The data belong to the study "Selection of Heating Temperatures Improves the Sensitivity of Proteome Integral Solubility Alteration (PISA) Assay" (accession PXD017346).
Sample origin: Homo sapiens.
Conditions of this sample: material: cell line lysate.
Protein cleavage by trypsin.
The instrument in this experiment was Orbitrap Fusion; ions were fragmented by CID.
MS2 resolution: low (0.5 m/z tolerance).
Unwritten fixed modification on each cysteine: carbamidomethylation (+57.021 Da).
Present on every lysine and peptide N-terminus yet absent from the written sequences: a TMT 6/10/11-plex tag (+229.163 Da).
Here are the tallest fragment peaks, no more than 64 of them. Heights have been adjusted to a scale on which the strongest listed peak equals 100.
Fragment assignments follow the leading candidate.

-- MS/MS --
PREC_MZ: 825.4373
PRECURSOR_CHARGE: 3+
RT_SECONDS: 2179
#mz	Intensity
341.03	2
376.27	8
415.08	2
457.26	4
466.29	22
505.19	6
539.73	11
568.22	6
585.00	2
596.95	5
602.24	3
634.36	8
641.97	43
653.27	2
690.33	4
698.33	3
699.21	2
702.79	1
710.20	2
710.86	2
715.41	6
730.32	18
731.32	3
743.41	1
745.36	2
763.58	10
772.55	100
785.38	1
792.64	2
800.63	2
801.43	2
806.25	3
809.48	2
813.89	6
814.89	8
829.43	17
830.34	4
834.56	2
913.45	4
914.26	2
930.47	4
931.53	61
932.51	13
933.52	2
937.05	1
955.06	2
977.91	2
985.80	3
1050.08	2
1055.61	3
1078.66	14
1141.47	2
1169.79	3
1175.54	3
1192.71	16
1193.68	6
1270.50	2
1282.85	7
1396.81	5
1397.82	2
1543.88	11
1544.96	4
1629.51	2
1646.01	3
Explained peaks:
y1	376.27
y2	505.19
y3	634.36
y6	931.53
y6^2	466.29
y7	1078.66
y7^2	539.73
y8	1192.71
y8^2	596.95
y9^2	653.27
y12	1646.01
b3	602.24
b4	730.32
b5	829.43
b7	1055.61
b8	1169.79
b9	1282.85
b9^2	641.97
b10	1396.81
b11	1543.88
b11^2	772.55
b15^2	985.80
b16^2	1050.08
y4-H2O	745.36
y6-H2O	913.45
y4 or b11-H2O^2	763.58
y12-H2O^2 or y12-NH3^2	814.89
b4 isotope	731.32
b5 isotope	830.34
y6-H2O isotope	914.26
y6 isotope	932.51
y8 isotope	1193.68
b10 isotope	1397.82
b11 isotope	1544.96
Putative peptide: MLQQVPENINFPAEEEK, probability 0.99
Mods: only the fixed ones; Monoisotopic mass: 2473.2929 Da; Share of listed intensity explained: 85%; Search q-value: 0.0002; Source protein: Isoleucine--tRNA ligase, cytoplasmic (IARS1, P41252); Protein positions: 1-17; Organism: Homo sapiens; Order taken from the database: M1-Q3, P6-E7, P12-E14